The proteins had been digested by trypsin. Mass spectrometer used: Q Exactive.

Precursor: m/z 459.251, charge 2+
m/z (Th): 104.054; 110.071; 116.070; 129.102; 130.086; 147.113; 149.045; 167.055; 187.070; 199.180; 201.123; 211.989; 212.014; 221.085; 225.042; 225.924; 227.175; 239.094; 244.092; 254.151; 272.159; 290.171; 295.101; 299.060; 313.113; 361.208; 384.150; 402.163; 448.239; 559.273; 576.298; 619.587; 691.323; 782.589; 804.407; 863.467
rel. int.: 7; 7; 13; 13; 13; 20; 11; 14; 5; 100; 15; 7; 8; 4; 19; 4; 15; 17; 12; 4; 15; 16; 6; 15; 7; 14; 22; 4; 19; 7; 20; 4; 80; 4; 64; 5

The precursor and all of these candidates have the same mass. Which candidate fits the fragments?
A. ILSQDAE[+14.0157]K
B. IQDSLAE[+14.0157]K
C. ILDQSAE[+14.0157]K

Answer: C

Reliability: strong
Annotation: 199.18: a2+, 691.32: y6+, 804.41: y7+, 576.30: y5+, 147.11: y1+, 448.24: y4+, 290.17: y2+, 272.16: y2-H2O+, 227.18: b2+, 361.21: y3+, 130.09: y1-NH3+, 129.10: y1-H2O+, 244.09: int(DQ), 559.27: y5-NH3+, 402.16: int(DQSA)